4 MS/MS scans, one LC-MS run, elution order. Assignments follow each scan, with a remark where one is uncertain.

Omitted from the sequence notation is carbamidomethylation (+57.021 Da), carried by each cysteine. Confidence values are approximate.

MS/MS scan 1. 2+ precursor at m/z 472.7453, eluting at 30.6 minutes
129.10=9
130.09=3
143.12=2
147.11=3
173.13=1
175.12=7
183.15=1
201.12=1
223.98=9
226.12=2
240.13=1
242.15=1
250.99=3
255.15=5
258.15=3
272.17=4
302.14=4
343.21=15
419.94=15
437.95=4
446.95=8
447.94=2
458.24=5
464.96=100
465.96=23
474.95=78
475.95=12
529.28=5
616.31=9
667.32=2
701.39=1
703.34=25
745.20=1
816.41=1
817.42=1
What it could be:
1) AGISSADAPR	confident, 99%
Protein: Leucine-rich repeat and immunoglobulin-like domain-containing nogo receptor-interacting protein 1 (LINGO1, Q96FE5) | Residues: 604-613 | Taxon: Homo sapiens | Precursor neutral mass: 943.476 Da
Matched peaks: 703.34 [y7], 343.21 [y3], 616.31 [y6], 175.12 [y1], 529.28 [y5], 458.24 [y4], 255.15 [y2-NH3], 272.17 [y2], 258.15 [internal GIS], 240.13 [internal GIS-H2O], 242.15 [b3]

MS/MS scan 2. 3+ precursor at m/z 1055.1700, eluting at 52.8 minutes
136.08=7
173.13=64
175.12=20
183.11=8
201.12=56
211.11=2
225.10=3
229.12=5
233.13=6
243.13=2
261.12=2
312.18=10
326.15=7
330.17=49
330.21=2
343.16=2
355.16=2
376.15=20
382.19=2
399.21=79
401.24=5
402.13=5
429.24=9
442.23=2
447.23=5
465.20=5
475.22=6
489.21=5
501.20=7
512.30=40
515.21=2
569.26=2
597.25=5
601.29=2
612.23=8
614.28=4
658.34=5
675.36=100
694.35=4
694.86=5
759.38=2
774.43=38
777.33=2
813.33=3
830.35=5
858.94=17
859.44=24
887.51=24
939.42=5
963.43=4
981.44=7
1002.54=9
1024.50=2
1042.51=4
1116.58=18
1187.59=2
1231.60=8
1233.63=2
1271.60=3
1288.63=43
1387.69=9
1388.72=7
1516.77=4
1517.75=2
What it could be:
1) [+42.0106]-DYMFQDLHNLKSLEVGDNDLVYISHR	fairly confident, 90%
Protein: Leucine-rich repeat and immunoglobulin-like domain-containing nogo receptor-interacting protein 2 (LINGO2, Q7L985) | Residues: 146-171 | Taxon: Homo sapiens | Precursor neutral mass: 3162.488 Da
Matched peaks: 675.36 [y5], 399.21 [y3], 173.13 [internal SL-CO], 201.12 [internal SL], 330.17 [internal SLE], 1288.63 [y11], 512.30 [y4], 774.43 [y6], 859.44 [y15++ isotope], 887.51 [y7], 175.12 [y1], 1116.58 [y9], 858.94 [y15++], 312.18 [y2], 1387.69 [y12], 429.24 [internal SLEV], 1002.54 [y8], 1231.60 [y10], 183.11 [internal SL-H2O], 136.08 [imm(Y)], 402.13 [internal GDND], 658.34 [y5-NH3], 229.12 [internal DL], 694.35 [y12++], 225.10 [internal SH], 1271.60 [y11-NH3], 243.13 [internal LE], 343.16 [internal NDL], 382.19 [y3-NH3], 442.23 [internal NDLV]

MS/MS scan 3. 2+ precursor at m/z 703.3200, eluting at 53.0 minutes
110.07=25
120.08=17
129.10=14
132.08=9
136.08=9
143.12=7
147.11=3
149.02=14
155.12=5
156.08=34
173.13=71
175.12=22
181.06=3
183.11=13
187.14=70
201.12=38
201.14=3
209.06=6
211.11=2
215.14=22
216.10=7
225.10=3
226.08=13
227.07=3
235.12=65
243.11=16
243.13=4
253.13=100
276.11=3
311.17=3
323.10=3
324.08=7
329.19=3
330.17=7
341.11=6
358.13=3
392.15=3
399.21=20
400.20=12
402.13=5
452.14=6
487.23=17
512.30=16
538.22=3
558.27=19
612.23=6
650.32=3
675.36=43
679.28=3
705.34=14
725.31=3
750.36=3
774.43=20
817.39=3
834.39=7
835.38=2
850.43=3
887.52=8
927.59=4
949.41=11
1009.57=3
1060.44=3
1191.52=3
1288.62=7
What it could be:
1) TLNQDEFASFPH	fairly confident, 90%
Protein: Leucine-rich repeat and immunoglobulin-like domain-containing nogo receptor-interacting protein 1 (LINGO1, Q96FE5) | Residues: 85-96 | Taxon: Homo sapiens | Precursor neutral mass: 1404.625 Da
Matched peaks: 253.13 [y2], 187.14 [a2], 235.12 [y2-H2O], 156.08 [y1], 110.07 [imm(H)], 215.14 [b2], 558.27 [y5], 120.08 [imm(F)], 487.23 [y4], 243.11 [internal NQ], 705.34 [y6], 400.20 [y3], 949.41 [y8], 834.39 [y7], 1191.52 [y10], 329.19 [b3], 392.15 [internal DEF], 311.17 [b3-H2O], 1060.44 [y9-NH3]

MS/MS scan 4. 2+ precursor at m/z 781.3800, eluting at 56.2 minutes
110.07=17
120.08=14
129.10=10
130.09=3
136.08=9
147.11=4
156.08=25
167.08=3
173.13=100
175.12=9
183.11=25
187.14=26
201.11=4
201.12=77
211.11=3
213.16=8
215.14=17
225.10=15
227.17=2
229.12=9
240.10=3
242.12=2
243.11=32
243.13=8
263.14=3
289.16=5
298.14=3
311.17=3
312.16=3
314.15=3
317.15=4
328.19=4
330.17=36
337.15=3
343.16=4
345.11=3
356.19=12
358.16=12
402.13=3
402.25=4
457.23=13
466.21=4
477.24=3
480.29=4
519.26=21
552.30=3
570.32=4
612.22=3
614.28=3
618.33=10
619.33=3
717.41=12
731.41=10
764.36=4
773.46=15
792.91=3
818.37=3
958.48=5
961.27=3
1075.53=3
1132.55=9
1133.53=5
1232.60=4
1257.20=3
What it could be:
1) SLEVGDN[+0.9840]DLVYISH	tentative, 50%
2) SLEVGDNDLVYISH at M+1	tentative, 50%
Either deamidation, or the instrument picked a heavier isotope.
Precursor neutral mass: 1560.745 Da
Matched peaks (best match): 173.13 [a2], 201.12 [b2], 330.17 [b3], 243.11 [y2], 156.08 [y1], 183.11 [b2-H2O], 519.26 [y4], 110.07 [imm(H)], 215.14 [internal LE-CO], 225.10 [y2-H2O], 356.19 [y3], 618.33 [y5], 731.41 [y6], 136.08 [imm(Y)], 229.12 [internal EV], 213.16 [internal LV], 243.13 [internal LE], 328.19 [internal DLV], 211.11 [internal EV-H2O], 312.16 [b3-H2O], 263.14 [internal VY]

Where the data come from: This sample is of Homo sapiens origin. Ion dissociation was performed by HCD.